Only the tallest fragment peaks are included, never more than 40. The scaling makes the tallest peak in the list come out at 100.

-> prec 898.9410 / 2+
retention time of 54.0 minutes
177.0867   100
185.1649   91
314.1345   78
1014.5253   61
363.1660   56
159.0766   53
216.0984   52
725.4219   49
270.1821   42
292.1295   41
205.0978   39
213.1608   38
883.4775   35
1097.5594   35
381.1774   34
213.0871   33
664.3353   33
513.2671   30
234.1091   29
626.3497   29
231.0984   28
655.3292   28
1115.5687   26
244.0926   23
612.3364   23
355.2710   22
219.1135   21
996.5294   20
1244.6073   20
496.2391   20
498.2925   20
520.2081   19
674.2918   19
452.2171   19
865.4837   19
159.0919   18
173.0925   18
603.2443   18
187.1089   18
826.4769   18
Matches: {"IVGLDQVTGMTETAFGSA": "very strong, 99%"}
Modifications: none
Molecular formula: C77H125N19O28S
Error: +0.7 ppm
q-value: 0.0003
Taxon: Homo sapiens
Neutral mass: 1795.867 Da
Assignments: y2 177.0867 | y3 234.1091 | y4 381.1774 | y5 452.2171 | b2 213.1608 | b3 270.1821 | b5 498.2925 | b6 626.3497 | b7 725.4219 | b8 826.4769 | b9 883.4775 | b10 1014.5253 | b11 1115.5687 | b12 1244.6073 | y2-H2O 159.0766 | y3-H2O 216.0984 | y4-H2O 363.1660 | b9-H2O 865.4837 | b10-H2O 996.5294 | b11-H2O 1097.5594 | a2 185.1649 | internal TA 173.0925 | internal FG 205.0978 | internal TE-H2O 213.0871 | internal AF 219.1135 | internal TE 231.0984 | internal DQ 244.0926 | internal FGS 292.1295

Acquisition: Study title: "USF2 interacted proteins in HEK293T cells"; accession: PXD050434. The sample was prepared from Homo sapiens. The sample: strain: HEK293T; material: cells; genotype: overexpression of GFP-USF2; treatment: GFP-Trap pull-down (bait GFP-USF2); extract: GFP-Trap eluate. The protease used was trypsin. Acquired on Orbitrap Exploris 240 with HCD.